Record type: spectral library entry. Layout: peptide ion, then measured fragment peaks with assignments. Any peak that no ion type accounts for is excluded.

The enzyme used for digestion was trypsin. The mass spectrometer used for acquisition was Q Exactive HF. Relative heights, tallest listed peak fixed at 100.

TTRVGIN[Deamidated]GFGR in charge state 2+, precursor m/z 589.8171
m=158.092;h=2(y1-17) m=175.118;h=25(y1) m=215.113;h=2(y2-17) m=359.201;h=6(b3) m=436.229;h=100(y4) m=551.255;h=21(y5) m=580.810;h=12(precursor-18(2+)) m=628.378;h=6(b6) m=721.362;h=11(y7) m=743.402;h=73(b7)
m=800.425;h=2(b8) m=820.429;h=12(y8)
How sure: firm, 99%